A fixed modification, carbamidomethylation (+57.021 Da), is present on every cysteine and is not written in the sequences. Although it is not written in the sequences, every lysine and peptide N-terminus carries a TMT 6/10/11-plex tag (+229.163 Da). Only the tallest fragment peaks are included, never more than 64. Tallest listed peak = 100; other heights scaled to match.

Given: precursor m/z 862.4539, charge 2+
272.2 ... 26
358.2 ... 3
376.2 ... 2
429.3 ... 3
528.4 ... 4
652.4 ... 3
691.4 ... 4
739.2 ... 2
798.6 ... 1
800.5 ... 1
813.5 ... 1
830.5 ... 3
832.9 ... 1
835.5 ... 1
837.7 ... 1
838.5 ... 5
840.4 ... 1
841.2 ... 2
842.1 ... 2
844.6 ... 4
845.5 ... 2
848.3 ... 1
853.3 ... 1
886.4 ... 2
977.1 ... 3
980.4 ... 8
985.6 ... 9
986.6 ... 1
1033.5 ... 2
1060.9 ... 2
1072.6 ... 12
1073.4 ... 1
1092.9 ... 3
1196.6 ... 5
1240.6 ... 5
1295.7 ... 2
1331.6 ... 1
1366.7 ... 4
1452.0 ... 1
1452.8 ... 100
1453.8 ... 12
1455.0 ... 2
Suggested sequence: QAVYFFSPAPDPR, probability 0.99
Mods: only the fixed ones
Chemical formula: C79[13C]4H119N18[15N]O21
Calculated monoisotopic mass: 1722.8932 Da
Precursor error: +0.0 ppm
Cleavages seen: 9 of 12
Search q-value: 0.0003
From protein: Protein arginine N-methyltransferase 7 (PRMT7, Q9NVM4)
Location: 647-659
Protein's organism: Homo sapiens
Neutral mass: 1722.893 Da
Stretches of unproven order: P8-A9, P10-D11, P12-R13
Assigned peaks: y2 at 272.2, b1 at 358.2, b2 at 429.3, b3 at 528.4, y6 at 652.4, b4 at 691.4, b5 at 838.5, b6 at 985.6, b6 isotope at 986.6, b7 at 1072.6, b7 isotope at 1073.4, y10 at 1196.6, b9 at 1240.6, y11 at 1295.7, y12 at 1366.7, b11 at 1452.8, b11 isotope at 1453.8

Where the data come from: This sample is of Homo sapiens origin. Experimental condition: fraction: 17. Proteins were proteolysed with trypsin. Spectra were acquired by CID fragmentation; the instrument was Orbitrap Fusion Lumos. Low-resolution MS/MS; allow 0.5 m/z on fragment masses.